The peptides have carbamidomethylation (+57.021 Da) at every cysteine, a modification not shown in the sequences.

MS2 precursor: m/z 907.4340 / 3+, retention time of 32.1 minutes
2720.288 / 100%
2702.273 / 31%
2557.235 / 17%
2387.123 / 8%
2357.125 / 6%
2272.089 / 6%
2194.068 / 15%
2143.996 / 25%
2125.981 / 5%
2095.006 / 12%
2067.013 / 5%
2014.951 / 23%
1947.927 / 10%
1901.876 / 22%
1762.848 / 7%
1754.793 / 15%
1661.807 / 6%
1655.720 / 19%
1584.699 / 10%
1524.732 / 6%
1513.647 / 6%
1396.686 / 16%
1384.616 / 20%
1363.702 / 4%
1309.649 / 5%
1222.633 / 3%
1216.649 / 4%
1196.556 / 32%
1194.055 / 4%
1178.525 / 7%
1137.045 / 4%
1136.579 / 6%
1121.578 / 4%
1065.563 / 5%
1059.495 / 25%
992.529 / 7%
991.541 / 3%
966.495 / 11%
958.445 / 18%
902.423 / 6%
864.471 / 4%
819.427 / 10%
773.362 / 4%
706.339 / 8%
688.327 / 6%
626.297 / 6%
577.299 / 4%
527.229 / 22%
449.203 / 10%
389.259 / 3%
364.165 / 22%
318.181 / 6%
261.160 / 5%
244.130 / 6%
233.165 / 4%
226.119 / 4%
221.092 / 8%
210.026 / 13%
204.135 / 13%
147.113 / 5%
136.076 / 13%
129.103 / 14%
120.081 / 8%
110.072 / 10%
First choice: YGLDKELFVAAEGMHTGQFVYCGK, probability 99%
PTMs: only the fixed ones; Theoretical neutral mass: 2719.2774 Da; Mass error: +1.0 ppm; Backbone bonds with an ion: 21 of 23; Protein: 60S ribosomal protein L2 (ACA1_265570, L8H292); Precursor neutral mass: 2719.280 Da; Residues whose order the peaks leave open: G13-M14, G17-Q18
Marked peaks:
110.072,imm. H
120.081,imm. F
129.103,y1-H2O
136.076,imm. Y
147.113,y1
204.135,y2
221.092,b2
233.165,internal LF-CO
244.130,internal DK
261.160,internal LF
318.181,internal FVA
364.165,y3
449.203,b4
527.229,y4
577.299,b5
626.297,y5
688.327,b6-H2O
706.339,b6
773.362,y6
819.427,b7
958.445,y8
966.495,b8
1059.495,y9
1065.563,b9
1194.055,y21++
1196.556,y10
1384.616,y12
1513.647,y13
1524.732,b14
1584.699,y14
1655.720,y15
1661.807,b15
1754.793,y16
1762.848,b16
1901.876,y17
1947.927,b18
2014.951,y18
2067.013,a19
2095.006,b19
2125.981,y19-H2O
2143.996,y19
2194.068,b20
2272.089,y20
2357.125,b21
2387.123,y21
2557.235,y23
2720.288,precursor

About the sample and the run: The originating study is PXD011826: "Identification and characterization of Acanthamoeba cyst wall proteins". Species of origin: Acanthamoeba castellanii str. Neff. Cysts bead-beaten, cyst walls purified on Percoll gradient and membrane filtration, reduced, alkylated, trypsin or chymotrypsin digestion; C18 nanoUPLC, 2-40% ACN gradient 40 or 90 min, Q Exactive or Q Exactive HF, data-dependent. Conditions of this sample: strain: Neff; material: purified mature cyst walls. Proteins were digested with trypsin.